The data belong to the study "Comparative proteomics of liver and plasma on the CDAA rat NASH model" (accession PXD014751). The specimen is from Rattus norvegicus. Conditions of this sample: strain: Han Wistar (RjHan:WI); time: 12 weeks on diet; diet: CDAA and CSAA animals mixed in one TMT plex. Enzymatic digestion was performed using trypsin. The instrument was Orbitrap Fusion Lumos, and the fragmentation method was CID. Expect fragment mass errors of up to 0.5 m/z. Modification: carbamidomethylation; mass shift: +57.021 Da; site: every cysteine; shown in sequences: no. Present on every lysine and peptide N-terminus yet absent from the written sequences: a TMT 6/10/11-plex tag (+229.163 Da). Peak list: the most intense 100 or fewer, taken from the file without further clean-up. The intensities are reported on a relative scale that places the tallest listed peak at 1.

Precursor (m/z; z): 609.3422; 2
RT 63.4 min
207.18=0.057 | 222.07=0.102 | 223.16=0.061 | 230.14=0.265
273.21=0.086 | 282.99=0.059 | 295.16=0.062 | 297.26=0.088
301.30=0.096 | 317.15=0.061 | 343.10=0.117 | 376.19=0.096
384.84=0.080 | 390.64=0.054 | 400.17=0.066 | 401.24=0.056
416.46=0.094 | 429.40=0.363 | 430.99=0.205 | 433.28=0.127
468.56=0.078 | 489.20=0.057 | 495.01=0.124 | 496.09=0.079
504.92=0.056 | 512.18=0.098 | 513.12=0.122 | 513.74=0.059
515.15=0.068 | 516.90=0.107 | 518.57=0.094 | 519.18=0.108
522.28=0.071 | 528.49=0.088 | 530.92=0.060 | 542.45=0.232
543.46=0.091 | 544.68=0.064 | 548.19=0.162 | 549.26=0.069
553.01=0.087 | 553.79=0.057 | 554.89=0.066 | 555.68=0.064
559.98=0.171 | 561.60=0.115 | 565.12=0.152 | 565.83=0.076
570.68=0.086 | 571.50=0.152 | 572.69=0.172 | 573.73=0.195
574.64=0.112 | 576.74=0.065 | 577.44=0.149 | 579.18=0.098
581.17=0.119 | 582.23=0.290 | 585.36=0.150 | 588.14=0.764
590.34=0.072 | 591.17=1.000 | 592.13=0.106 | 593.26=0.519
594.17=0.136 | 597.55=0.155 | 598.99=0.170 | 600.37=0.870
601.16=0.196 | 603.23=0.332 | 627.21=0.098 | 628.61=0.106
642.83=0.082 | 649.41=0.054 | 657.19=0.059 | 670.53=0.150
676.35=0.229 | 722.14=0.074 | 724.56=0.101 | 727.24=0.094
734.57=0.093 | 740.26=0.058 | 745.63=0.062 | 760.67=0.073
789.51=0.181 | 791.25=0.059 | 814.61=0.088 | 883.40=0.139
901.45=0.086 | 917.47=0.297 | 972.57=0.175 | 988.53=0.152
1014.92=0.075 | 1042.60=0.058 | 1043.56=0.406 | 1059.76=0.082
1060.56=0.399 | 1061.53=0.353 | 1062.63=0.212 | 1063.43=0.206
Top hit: AQLQGSSAAR, 0.99
Elemental formula: C47[13C]4H89N16[15N]O17 | Explained intensity: 24% | Backbone bonds with an ion: 8 of 9 | From protein: Spectrin beta chain, non-erythrocytic 2 (Sptbn2, Q9QWN8) | Protein positions: 1890-1899 | Measured neutral mass: 1216.670 Da | Cleavage: one end was not made by the enzyme | Residues the ladder does not order: G5-S6
Matched peaks: y3 = 317.15, y6 = 548.19, y7 = 676.35, y8 = 789.51, y9 = 917.47, b1 = 301.30, b2 = 429.40, b3 = 542.45, b4 = 670.53, b6 = 814.61, b7 = 901.45, b8 = 972.57, b9 = 1043.56, a1 = 273.21, precursor-H2O++ = 600.37, b3 M+1 = 543.46, y6 M+1 = 549.26